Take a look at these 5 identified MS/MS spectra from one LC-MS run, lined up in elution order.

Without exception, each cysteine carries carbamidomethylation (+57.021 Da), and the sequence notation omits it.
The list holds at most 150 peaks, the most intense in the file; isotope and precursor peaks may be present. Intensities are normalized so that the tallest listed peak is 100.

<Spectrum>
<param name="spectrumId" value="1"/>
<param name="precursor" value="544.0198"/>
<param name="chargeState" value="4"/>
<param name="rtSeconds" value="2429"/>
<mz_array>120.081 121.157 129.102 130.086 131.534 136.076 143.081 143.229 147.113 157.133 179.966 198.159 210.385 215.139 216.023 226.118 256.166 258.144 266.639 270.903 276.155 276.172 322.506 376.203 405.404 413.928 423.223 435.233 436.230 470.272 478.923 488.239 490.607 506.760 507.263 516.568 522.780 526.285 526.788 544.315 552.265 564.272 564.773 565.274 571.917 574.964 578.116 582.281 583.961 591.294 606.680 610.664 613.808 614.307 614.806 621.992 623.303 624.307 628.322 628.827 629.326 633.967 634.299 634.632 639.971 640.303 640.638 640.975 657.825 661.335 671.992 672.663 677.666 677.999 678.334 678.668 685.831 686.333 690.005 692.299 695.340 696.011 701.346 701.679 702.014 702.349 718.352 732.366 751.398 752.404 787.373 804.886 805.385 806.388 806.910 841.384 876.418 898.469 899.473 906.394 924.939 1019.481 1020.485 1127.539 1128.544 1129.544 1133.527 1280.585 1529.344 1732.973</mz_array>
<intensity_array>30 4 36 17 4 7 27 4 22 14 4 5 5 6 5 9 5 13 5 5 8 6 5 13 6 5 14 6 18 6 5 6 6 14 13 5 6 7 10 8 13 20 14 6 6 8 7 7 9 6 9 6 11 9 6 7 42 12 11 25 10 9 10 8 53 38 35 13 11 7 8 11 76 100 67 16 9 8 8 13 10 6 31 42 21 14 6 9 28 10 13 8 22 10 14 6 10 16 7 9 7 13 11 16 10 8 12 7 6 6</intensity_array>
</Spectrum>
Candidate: AAIERDFGSVDNFKAEFEK (confidence 99%)
Molecular formula: C97H145N25O32
Identified fragments: 147.113: y1, 276.155: y2, 423.223: y3, 552.265: y4, 623.303: y5, 751.398: y6, 376.203: y6²⁺, 898.469: y7, 506.760: y8²⁺, 1127.539: y9, 564.272: y9²⁺, 613.808: y10²⁺, 685.831: y12²⁺, 639.971: y16³⁺, 677.666: y17³⁺, 701.346: y18³⁺, 143.081: b2, 256.166: b3, 129.102: y1-H2O, 130.086: y1-NH3, 258.144: y2-H2O, 276.172: internal FK, 470.272: internal AIER, 120.081: immonium F, 507.263: y8²⁺ M+1, 564.773: y9²⁺ M+1, 565.274: y9²⁺ M+2, 614.307: y10²⁺ M+1, 614.806: y10²⁺ M+2, 624.307: y5 M+1, 640.303: y16³⁺ M+1, 640.638: y16³⁺ M+2, 640.975: y16³⁺ M+3, 677.999: y17³⁺ M+1, 678.334: y17³⁺ M+2, 678.668: y17³⁺ M+3, 686.333: y12²⁺ M+1, 701.679: y18³⁺ M+1, 702.014: y18³⁺ M+2, 702.349: y18³⁺ M+3, 752.404: y6 M+1, 899.473: y7 M+1, 1128.544: y9 M+1, 1129.544: y9 M+2

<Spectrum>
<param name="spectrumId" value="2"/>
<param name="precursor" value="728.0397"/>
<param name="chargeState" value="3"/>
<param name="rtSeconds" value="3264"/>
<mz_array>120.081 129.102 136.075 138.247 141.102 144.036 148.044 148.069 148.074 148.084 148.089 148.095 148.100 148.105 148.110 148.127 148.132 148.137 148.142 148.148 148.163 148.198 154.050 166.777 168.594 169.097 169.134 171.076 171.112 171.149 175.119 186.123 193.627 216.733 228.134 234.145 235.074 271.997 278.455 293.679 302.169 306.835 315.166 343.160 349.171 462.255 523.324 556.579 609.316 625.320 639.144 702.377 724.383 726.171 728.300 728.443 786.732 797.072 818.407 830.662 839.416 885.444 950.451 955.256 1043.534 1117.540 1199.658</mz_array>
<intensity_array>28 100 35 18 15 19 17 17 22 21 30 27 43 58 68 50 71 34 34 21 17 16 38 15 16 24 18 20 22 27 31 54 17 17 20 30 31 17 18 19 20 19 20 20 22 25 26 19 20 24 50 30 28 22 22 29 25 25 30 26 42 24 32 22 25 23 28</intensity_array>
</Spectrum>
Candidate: SM(+15.99)ADGVKLINAVQDVYLDSK (confidence 90%)
Molecular formula: C94H156N24O33S
Identified fragments: 234.145: y2, 349.171: y3, 462.255: y4, 625.320: y5, 724.383: y6, 839.416: y7, 235.074: b2, 818.407: b8, 129.102: y1-H2O, 950.451: y8-NH3, 171.076: b2-CH4SO, 136.075: immonium Y

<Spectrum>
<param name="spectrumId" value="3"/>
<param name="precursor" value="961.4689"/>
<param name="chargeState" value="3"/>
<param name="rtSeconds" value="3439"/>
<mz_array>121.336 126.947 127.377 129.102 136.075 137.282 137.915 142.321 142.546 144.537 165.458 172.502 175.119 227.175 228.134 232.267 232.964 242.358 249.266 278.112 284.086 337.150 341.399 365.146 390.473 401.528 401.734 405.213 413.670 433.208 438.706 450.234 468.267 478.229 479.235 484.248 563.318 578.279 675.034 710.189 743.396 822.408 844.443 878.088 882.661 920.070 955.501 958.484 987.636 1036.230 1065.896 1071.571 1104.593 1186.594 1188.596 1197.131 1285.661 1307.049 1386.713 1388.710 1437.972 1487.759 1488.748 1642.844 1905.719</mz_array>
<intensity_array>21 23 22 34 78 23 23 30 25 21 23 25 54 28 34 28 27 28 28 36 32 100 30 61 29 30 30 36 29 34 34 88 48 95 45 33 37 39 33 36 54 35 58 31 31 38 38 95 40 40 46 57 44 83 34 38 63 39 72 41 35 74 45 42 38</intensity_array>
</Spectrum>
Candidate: SGGYLIIDQTEAM(+15.99)TTVDINTGAFVGHR (confidence 90%)
Molecular formula: C124H196N34O43S
Identified fragments: 175.119: y1, 468.267: y4, 743.396: y7, 844.443: y8, 958.484: y9, 1071.571: y10, 1186.594: y11, 1285.661: y12, 1386.713: y13, 1487.759: y14, 365.146: b4, 478.229: b5, 337.150: a4, 450.234: a5, 278.112: internal GGY, 136.075: immonium Y, 479.235: b5 M+1

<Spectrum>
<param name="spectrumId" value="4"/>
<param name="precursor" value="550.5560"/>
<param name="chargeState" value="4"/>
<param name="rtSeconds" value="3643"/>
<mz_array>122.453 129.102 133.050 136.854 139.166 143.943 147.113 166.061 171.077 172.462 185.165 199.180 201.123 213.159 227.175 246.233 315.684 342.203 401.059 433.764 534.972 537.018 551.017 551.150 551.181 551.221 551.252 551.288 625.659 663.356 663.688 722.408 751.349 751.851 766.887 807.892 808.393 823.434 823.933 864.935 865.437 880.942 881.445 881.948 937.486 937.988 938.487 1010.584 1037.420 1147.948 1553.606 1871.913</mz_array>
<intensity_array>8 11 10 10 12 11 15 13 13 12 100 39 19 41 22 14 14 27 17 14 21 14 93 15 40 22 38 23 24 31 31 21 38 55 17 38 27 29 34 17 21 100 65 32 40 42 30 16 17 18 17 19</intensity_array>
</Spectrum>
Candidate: LVILDILSRDDSHGYELIK (confidence 90%)
Molecular formula: C99H163N25O31
Identified fragments: 147.113: y1, 722.408: y6, 766.887: y13²⁺, 823.434: y14²⁺, 880.942: y15²⁺, 937.486: y16²⁺, 213.159: b2, 129.102: y1-H2O, 185.165: a2, 342.203: internal ILD, 823.933: y14²⁺ M+1, 881.445: y15²⁺ M+1, 881.948: y15²⁺ M+2, 937.988: y16²⁺ M+1, 938.487: y16²⁺ M+2

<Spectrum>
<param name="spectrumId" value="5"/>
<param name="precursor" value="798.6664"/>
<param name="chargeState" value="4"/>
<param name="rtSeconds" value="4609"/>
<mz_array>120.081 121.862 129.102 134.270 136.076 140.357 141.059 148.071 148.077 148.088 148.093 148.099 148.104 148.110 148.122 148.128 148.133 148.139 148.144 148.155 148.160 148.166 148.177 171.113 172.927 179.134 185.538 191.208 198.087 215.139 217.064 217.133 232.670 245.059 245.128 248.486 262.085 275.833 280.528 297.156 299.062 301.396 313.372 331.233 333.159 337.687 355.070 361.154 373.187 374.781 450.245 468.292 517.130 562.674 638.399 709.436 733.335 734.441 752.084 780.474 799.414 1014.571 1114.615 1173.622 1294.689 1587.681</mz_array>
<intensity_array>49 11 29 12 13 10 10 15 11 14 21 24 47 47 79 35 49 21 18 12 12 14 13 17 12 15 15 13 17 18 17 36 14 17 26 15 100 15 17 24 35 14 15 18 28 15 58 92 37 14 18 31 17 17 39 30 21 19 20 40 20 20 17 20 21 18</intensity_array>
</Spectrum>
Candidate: M(+15.99)NVPFQLADSALDKLFLEESFAAGLHALK (confidence 90%)
Molecular formula: C146H227N35O43S
Identified fragments: 331.233: y3, 468.292: y4, 638.399: y6, 709.436: y7, 780.474: y8, 1014.571: y10, 1173.622: y22²⁺, 262.085: b2, 361.154: b3, 733.335: b6, 129.102: y1-H2O, 198.087: b2-CH4SO, 245.059: b2-NH3, 297.156: b3-CH4SO, 333.159: a3, 373.187: internal PFQ, 120.081: immonium F

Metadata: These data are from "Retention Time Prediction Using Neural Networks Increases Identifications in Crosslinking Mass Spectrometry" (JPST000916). Species of origin: Escherichia coli. Recorded for this sample: material: Fanconi anaemia monoubiquitin ligase complex; extract: SCX fractionation; fraction: SCX 25 to 28. Digestion: trypsin. MS/MS acquired on Q Exactive.